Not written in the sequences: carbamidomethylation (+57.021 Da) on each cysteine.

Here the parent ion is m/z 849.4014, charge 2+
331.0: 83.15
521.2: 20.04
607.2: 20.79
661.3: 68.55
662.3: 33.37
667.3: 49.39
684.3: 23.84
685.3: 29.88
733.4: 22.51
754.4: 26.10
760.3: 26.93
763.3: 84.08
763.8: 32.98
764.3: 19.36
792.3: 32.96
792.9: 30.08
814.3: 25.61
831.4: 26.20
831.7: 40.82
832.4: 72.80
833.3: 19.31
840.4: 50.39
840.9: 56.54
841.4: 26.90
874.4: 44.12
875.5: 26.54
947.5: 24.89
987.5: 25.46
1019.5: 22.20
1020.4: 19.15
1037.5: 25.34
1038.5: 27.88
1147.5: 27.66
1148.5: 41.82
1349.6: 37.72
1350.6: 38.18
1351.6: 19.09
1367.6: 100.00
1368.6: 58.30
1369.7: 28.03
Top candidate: ATYGGTCLNVGCIPSK
Assignment confidence: very strong
Intensity explained: 55%
Bond coverage: 8 of 15
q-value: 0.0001
Measured neutral mass: 1696.788 Da
Fragment assignments:
331.0  y_3
661.3  y_6
662.3  y_6 isotope
754.4  y_14-H2O++
760.3  y_7
763.3  y_14++
814.3  y_15++
840.4  prec-H2O++
874.4  y_8
875.5  y_8 isotope
987.5  y_9
1019.5  b_10-H2O
1037.5  b_10
1147.5  y_10
1349.6  b_13-H2O
1350.6  b_13-NH3
1351.6  b_13-NH3 isotope
1367.6  b_13
1368.6  b_13 isotope

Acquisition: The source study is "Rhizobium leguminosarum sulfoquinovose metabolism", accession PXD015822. Sample from Rhizobium cf. leguminosarum. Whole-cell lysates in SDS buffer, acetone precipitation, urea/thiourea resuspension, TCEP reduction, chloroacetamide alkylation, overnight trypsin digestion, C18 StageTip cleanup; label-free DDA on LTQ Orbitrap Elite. Experimental condition: material: whole cell lysate; treatment: sulfoquinovose. Cleaved with trypsin. How were the spectra acquired? On LTQ Orbitrap Elite, using CID. The fragment scans are low resolution (about ±0.5 m/z).